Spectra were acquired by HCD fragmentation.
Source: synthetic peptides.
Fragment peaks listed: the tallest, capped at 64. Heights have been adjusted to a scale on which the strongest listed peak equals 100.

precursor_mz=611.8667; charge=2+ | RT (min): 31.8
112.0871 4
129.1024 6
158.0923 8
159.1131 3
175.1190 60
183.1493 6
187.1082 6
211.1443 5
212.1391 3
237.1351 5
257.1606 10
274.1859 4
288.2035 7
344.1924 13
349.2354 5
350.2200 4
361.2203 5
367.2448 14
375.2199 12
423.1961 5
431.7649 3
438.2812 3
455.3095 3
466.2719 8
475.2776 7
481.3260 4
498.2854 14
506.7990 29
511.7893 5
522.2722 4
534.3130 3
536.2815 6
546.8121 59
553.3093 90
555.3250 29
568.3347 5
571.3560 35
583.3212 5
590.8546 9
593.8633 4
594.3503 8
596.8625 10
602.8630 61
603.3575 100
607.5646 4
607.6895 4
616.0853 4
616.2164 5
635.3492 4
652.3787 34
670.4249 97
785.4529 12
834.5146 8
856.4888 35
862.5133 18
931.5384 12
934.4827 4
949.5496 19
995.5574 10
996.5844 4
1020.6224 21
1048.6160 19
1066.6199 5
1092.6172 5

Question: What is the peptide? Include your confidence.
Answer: LPRADVPLSVR - confident

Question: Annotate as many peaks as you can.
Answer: y1 +R = 175.1190; y2 +V = 274.1859; y3 +S = 361.2203; y5 +PL = 571.3560; y6 +V = 670.4249; y7 +D = 785.4529; y8 +A = 856.4888; y9++ +R = 506.7990; y10++ +P = 555.3250; b2 +LP = 211.1443; b3 +R = 367.2448; b4 +A = 438.2812; b5 +D = 553.3093; b6 +V = 652.3787; b7++ +P = 375.2199; b8 +L = 862.5133; b8++ = 431.7649; b9 +S = 949.5496; b9++ = 475.2776; b10 +V = 1048.6160; y1-NH3 = 158.0923; y2-NH3 = 257.1606; y3-NH3 = 344.1924; y9-NH3 = 995.5574; y9-NH3++ = 498.2854; y10-NH3 = 1092.6172; y10-NH3++ = 546.8121; b3-H2O = 349.2354; b3-NH3 = 350.2200; b5-NH3 = 536.2815; b6-NH3 = 635.3492; b9-H2O = 931.5384; b9-H2O++ = 466.2719; a2 = 183.1493; a8 = 834.5146; a10 = 1020.6224; parent-H2O++ = 602.8630; parent-NH3++ = 603.3575; SV-CO internal = 159.1131; SV internal = 187.1082; imm R-NH3 = 112.0871

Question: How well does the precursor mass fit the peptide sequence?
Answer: m/z (calc) = 611.8670; error = -0.4 ppm.

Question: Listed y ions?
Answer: y1, y2, y3, y5, y6, y7, y8, y9 and y10.

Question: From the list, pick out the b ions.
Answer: b2, b3, b4, b5, b6, b7, b8, b9 and b10.

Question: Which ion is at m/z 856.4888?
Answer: m/z 856.4888 represents y8, namely the last 8 residues (ADVPLSVR), charge 1+.